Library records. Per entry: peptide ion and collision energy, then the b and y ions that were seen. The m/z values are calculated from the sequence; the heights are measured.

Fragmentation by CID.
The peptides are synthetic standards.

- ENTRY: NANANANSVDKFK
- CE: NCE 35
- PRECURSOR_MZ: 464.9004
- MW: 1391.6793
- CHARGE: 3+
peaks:
- 1022.527=0.01 = y9
- 971.418=0.01 = b10
- 908.484=0.01 = y8
- 856.391=0.01 = b9
- 837.446=0.01 = y7
- 757.322=0.01 = b8
- 723.404=0.01 = y6
- 670.290=0.01 = b7
- 639.826=0.17 = y12++
- 636.372=0.03 = y5
- 604.307=1.00 = y11++
- 556.247=0.01 = b6
- 547.285=0.15 = y10++
- 537.303=0.01 = y4
- 511.767=0.06 = y9++
- 485.210=0.01 = b5
- 454.745=0.07 = y8++
- 422.276=0.01 = y3
- 419.227=0.03 = y7++
- 371.167=0.01 = b4
- 362.205=0.01 = y6++
- 318.689=0.01 = y5++
- 300.130=0.01 = b3
- 294.181=0.01 = y2
- 269.155=0.01 = y4++
- 211.642=0.01 = y3++
- 186.087=0.10 = b2
- 147.113=0.01 = y1
//

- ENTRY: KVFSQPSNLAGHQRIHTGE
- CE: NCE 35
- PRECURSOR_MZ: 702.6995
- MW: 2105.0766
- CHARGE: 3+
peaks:
- 1663.903=0.01 = b15
- 1516.761=0.01 = y14
- 1419.709=0.01 = y13
- 1332.677=0.01 = y12
- 1266.659=0.01 = b12
- 1218.634=0.01 = y11
- 1129.600=0.08 = b11
- 1105.550=0.05 = y10
- 1072.579=0.06 = b10
- 1034.513=0.10 = y9
- 1001.541=0.09 = b9
- 989.498=0.57 = y18++
- 977.491=0.02 = y8
- 951.508=0.01 = b17++
- 939.964=1.00 = y17++
- 900.984=0.19 = b16++
- 888.457=0.06 = b8
- 866.430=0.29 = y16++
- 840.432=0.08 = y7
- 832.455=0.09 = b15++
- 775.913=0.03 = b14++
- 774.414=0.03 = b7
- 758.884=0.50 = y14++
- 712.374=0.03 = y6
- 710.358=0.01 = y13++
- 697.862=0.01 = b13++
- 687.382=0.06 = b6
- 666.842=0.10 = y12++
- 633.833=0.11 = b12++
- 590.330=0.08 = b5
- 565.304=0.04 = b11++
- 556.273=0.12 = y5
- 553.279=0.05 = y10++
- 501.274=0.01 = b9++
- 489.249=0.06 = y8++
- 462.271=0.03 = b4
- 443.188=0.10 = y4
- 375.239=0.04 = b3
- 344.195=0.02 = b6++
- 306.130=0.02 = y3
- 228.171=0.03 = b2
- 222.098=0.01 = y4++
- 205.082=0.01 = y2
//

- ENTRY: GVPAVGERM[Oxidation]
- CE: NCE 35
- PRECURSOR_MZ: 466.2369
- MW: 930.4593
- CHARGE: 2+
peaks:
- 874.445=0.01 = y8
- 775.377=0.04 = y7
- 766.421=0.01 = b8
- 678.324=0.01 = y6
- 610.320=0.01 = b7
- 607.287=0.02 = y5
- 508.218=0.07 = y4
- 481.277=0.01 = b6
- 451.197=0.02 = y3
- 437.726=0.10 = y8++
- 424.255=0.06 = b5
- 388.192=1.00 = y7++
- 383.714=0.01 = b8++
- 339.666=0.01 = y6++
- 325.187=0.01 = b4
- 322.154=0.01 = y2
- 304.147=0.01 = y5++
- 254.150=0.01 = b3
- 166.053=0.01 = y1
- 157.097=0.01 = b2
//

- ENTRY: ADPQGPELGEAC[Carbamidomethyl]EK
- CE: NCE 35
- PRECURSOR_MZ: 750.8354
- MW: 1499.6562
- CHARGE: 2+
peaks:
- 1354.558=0.01 = b13
- 1314.599=0.01 = y12
- 1225.515=0.01 = b12
- 1217.547=0.01 = y11
- 1089.488=0.10 = y10
- 1065.485=0.01 = b11
- 1032.467=0.07 = y9
- 994.448=0.02 = b10
- 935.414=0.01 = y8
- 865.405=0.01 = b9
- 808.384=0.04 = b8
- 806.371=0.02 = y7
- 715.317=0.01 = y13++
- 695.299=0.01 = b7
- 693.287=0.06 = y6
- 657.803=1.00 = y12++
- 636.266=0.01 = y5
- 609.277=0.01 = y11++
- 566.257=0.01 = b6
- 545.248=0.01 = y10++
- 516.737=0.01 = y9++
- 507.223=0.02 = y4
- 469.204=0.03 = b5
- 436.186=0.01 = y3
- 412.183=0.01 = b4
- 284.124=0.01 = b3
- 276.155=0.01 = y2
//

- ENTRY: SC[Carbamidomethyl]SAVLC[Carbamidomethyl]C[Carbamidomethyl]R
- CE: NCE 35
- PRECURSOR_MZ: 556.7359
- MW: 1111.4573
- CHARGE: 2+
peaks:
- 938.353=0.06 = b8
- 865.402=0.64 = y7
- 778.370=0.34 = y6
- 778.322=0.34 = b7
- 707.333=0.40 = y5
- 618.292=0.16 = b6
- 608.264=1.00 = y4
- 513.220=0.13 = y8++
- 505.208=0.31 = b5
- 495.180=0.51 = y3
- 433.205=0.04 = y7++
- 406.139=0.07 = b4
- 354.170=0.05 = y5++
- 335.150=0.20 = y2
- 335.102=0.20 = b3
- 248.070=0.17 = b2
- 175.119=0.28 = y1
//

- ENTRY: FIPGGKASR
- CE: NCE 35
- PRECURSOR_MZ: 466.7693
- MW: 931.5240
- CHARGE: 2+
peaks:
- 785.463=0.01 = y8
- 758.420=0.01 = b8
- 672.379=0.22 = y7
- 671.388=0.01 = b7
- 600.350=0.01 = b6
- 575.326=0.01 = y6
- 518.305=0.01 = y5
- 472.255=0.01 = b5
- 461.283=0.01 = y4
- 415.234=0.01 = b4
- 393.235=0.01 = y8++
- 379.713=0.01 = b8++
- 358.213=0.01 = b3
- 336.693=1.00 = y7++
- 333.188=0.01 = y3
- 300.679=0.01 = b6++
- 288.167=0.01 = y6++
- 262.151=0.01 = y2
- 261.160=0.04 = b2
- 259.656=0.01 = y5++
- 175.119=0.01 = y1
//

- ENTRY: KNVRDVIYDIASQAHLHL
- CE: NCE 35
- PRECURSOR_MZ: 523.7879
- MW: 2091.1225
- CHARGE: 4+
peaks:
- 1374.738=0.01 = b12
- 1287.706=0.01 = b11
- 1267.643=0.01 = y11
- 1216.668=0.01 = b10
- 1104.580=0.02 = y10
- 1103.584=0.02 = b9
- 989.553=0.02 = y9
- 988.557=0.01 = b8
- 925.500=0.01 = y16++
- 912.492=0.11 = b16++
- 876.469=0.15 = y8
- 855.950=0.02 = b15++
- 825.494=0.07 = b7
- 805.432=0.28 = y7
- 787.420=0.11 = b14++
- 751.902=0.11 = b13++
- 740.401=0.10 = y13++
- 718.399=0.15 = y6
- 712.410=0.05 = b6
- 690.867=0.08 = y12++
- 687.872=0.07 = b12++
- 655.350=1.00 = y17+++
- 654.350=0.64 = b17+++
- 644.356=0.50 = b11++
- 634.325=0.58 = y11++
- 617.336=0.16 = y16+++
- 613.342=0.03 = b5
- 608.838=0.47 = b10++
- 608.664=0.47 = b16+++
- 590.341=0.32 = y5
- 584.313=0.05 = y15+++
- 570.969=0.14 = b15+++
- 552.793=0.61 = y10++
- 552.296=0.44 = b9++
- 532.279=0.01 = y14+++
- 519.304=0.01 = y4
- 501.604=0.08 = b13+++
- 498.315=0.02 = b4
- 495.280=0.40 = y9++
- 493.937=0.02 = y13+++
- 458.917=0.10 = b12+++
- 438.738=0.20 = y8++
- 429.907=0.14 = b11+++
- 423.219=0.11 = y11+++
- 413.251=0.16 = b7++
- 406.228=0.02 = b10+++
- 403.219=0.27 = y7++
- 382.245=0.13 = y3
- 368.865=0.01 = y10+++
- 359.703=0.05 = y6++
- 356.709=0.05 = b6++
- 330.522=0.01 = y9+++
- 330.191=0.01 = b8+++
- 307.174=0.09 = b5++
- 295.674=0.05 = y5++
- 275.836=0.01 = b7+++
- 269.161=0.17 = y2
- 269.149=0.17 = y7+++
- 260.156=0.05 = y4++
- 243.145=0.01 = b2
- 240.138=0.01 = y6+++
- 238.142=0.01 = b6+++
//

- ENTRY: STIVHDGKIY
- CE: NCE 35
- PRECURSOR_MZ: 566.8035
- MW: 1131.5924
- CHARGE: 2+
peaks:
- 1045.568=0.01 = y9
- 951.526=0.09 = b9
- 944.520=0.05 = y8
- 838.442=0.39 = b8
- 831.436=0.18 = y7
- 732.367=0.38 = y6
- 710.347=0.04 = b7
- 653.325=0.12 = b6
- 595.309=0.09 = y5
- 538.298=0.10 = b5
- 523.287=0.04 = y9++
- 480.282=0.10 = y4
- 476.267=1.00 = b9++
- 472.764=0.19 = y8++
- 423.260=0.01 = y3
- 419.725=0.10 = b8++
- 416.222=0.08 = y7++
- 401.239=0.06 = b4
- 366.687=0.11 = y6++
- 355.677=0.02 = b7++
- 327.166=0.01 = b6++
- 302.171=0.09 = b3
- 298.158=0.01 = y5++
- 295.165=0.13 = y2
- 189.087=0.03 = b2
- 182.081=0.07 = y1
//

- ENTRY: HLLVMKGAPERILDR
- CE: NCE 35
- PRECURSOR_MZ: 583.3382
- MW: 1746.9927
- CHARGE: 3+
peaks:
- 1076.592=0.01 = b10
- 1026.569=0.01 = y9
- 969.548=0.01 = y8
- 947.549=0.01 = b9
- 898.510=0.01 = y7
- 850.497=0.01 = b8
- 805.974=0.27 = y14++
- 801.458=0.01 = y6
- 787.448=0.14 = b14++
- 779.460=0.01 = b7
- 749.432=1.00 = y13++
- 722.438=0.01 = b6
- 692.890=0.14 = y12++
- 673.392=0.01 = b12++
- 672.415=0.01 = y5
- 643.356=0.08 = y11++
- 616.850=0.01 = b11++
- 594.343=0.01 = b5
- 516.314=0.01 = y4
- 513.788=0.05 = y9++
- 485.277=0.01 = y8++
- 474.278=0.01 = b9++
- 463.303=0.03 = b4
- 449.759=0.01 = y7++
- 403.230=0.01 = y3
- 401.233=0.01 = y6++
- 390.233=0.01 = b7++
- 364.234=0.02 = b3
- 336.711=0.01 = y5++
- 290.146=0.01 = y2
- 251.150=0.11 = b2
- 232.155=0.01 = b4++
- 202.119=0.01 = y3++
- 175.119=0.03 = y1
//